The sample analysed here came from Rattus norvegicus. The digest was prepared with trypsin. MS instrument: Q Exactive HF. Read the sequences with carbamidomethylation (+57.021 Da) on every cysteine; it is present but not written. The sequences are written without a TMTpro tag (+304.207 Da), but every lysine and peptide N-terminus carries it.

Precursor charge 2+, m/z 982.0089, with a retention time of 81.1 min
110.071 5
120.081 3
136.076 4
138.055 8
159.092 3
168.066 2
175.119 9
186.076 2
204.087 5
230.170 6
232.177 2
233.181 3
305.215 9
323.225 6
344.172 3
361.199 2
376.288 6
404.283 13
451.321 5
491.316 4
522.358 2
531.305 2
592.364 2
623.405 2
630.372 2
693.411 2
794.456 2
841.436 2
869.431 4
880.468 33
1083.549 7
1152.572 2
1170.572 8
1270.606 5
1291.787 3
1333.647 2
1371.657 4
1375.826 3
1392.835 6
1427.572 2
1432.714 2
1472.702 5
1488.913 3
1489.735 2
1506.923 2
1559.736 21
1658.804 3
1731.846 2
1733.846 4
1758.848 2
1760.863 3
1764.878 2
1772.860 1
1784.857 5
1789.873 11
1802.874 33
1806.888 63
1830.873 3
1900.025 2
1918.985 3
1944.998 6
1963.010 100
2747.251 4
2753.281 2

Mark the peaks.
imm(Y) = 136.076; imm(W) = 159.092; y(1) = 175.119; tag ion = 305.215; y(2)-NH3 = 344.172; y(2) = 361.199; a(1) = 376.288; b(1) = 404.283; b(2) = 491.316; y(4) = 531.305; b(3) = 592.364; y(5) = 630.372; b(4) = 693.411; b(5) = 794.456; y(7) = 880.468; b(8) = 1083.549; b(9)-H2O = 1152.572; b(9) = 1170.572; y(11) = 1270.606; b(10) = 1333.647; y(12) = 1371.657; b(11) = 1432.714; y(13) = 1472.702; b(12) = 1489.735; y(14) = 1559.736; precursor = 1963.010

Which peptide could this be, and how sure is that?
VSTTTSSDSYVGLWR
Confidence: 99%

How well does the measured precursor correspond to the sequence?
Against the calculated m/z of 982.0082, the error is +0.7 ppm.

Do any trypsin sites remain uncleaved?
None present.